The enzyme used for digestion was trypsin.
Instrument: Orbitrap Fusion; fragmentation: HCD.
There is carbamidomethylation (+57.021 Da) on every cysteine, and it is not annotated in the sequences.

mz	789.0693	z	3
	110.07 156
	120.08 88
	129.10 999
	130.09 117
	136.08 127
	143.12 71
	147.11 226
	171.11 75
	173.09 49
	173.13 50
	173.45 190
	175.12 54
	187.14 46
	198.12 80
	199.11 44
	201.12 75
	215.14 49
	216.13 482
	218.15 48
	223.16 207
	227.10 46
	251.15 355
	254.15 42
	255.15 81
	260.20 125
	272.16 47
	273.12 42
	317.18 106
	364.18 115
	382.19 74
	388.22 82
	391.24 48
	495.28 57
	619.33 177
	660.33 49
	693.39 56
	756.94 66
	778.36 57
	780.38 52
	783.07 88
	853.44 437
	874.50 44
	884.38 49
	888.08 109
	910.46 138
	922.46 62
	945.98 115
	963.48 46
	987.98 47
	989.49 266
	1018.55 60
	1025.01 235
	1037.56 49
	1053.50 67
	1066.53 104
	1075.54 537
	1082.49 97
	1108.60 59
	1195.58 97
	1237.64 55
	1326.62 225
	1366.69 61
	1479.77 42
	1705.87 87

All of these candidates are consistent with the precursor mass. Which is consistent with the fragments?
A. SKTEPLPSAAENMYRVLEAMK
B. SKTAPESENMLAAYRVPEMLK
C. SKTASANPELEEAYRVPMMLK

Select C (SKTASANPELEEAYRVPMMLK). b and y ion matches: 5 for A, 11 for B and 24 for C.

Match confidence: 99%
Fragment assignments: 129.10 y1-H2O, 130.09 y1-NH3, 136.08 imm Y, 147.11 y1, 173.09 internal TA, 198.12 b2-H2O, 199.11 b2-NH3, 216.13 b2, 227.10 internal PE, 260.20 y2, 273.12 internal SAN, 317.18 b3, 388.22 b4, 391.24 y3, 619.33 y5, 660.33 b7, 783.07 prec-H2O^3, 853.44 y14^2, 874.50 y7, 910.46 y15^2, 922.46 b17^2, 945.98 y16^2, 987.98 b18^2, 989.49 y17^2, 1025.01 y18^2, 1037.56 y8, 1053.50 b19^2, 1066.53 y19-H2O^2, 1075.54 y19^2, 1108.60 y9, 1237.64 y10, 1366.69 y11, 1479.77 y12, 1705.87 y14